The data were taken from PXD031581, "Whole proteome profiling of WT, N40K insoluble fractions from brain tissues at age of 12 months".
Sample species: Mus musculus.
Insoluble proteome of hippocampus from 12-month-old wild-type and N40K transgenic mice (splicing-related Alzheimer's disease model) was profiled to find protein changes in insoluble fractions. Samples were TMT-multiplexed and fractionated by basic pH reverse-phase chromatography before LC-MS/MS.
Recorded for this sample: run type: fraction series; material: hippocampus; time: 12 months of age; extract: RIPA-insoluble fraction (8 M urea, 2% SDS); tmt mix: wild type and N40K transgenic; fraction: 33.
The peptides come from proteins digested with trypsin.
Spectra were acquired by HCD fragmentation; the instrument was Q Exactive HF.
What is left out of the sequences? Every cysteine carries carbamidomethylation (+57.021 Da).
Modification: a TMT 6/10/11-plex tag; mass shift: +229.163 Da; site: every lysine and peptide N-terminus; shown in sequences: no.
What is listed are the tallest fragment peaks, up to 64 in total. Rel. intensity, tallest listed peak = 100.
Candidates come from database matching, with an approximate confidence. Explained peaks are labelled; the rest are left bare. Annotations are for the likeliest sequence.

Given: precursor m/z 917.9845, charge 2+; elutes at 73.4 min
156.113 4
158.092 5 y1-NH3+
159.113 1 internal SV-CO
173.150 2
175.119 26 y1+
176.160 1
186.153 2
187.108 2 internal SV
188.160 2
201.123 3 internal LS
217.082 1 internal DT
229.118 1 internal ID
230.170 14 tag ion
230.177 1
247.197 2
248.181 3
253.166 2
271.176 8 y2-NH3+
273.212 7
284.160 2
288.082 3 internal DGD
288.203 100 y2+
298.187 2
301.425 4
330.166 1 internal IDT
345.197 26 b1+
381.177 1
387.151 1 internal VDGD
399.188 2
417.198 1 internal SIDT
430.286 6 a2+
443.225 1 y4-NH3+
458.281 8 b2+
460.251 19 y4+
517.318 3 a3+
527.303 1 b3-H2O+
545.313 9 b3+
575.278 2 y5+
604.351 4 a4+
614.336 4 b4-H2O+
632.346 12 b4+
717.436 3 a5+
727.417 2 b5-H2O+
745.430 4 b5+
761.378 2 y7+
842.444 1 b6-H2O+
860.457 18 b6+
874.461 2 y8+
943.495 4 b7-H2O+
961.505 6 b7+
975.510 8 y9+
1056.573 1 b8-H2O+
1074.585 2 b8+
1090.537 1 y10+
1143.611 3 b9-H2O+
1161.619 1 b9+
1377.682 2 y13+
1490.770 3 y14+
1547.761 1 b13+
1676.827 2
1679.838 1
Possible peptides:
1. DLSSIDTLSVDGDIR, probability 0.99
Modifications: only the fixed ones
Calculated monoisotopic mass: 1833.9523 Da
Explained intensity: 89%
Cleavages seen: 13 of 14
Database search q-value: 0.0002
Organism: Mus musculus
Observed mass: 1833.954 Da
Stretches of unproven order: G12-D13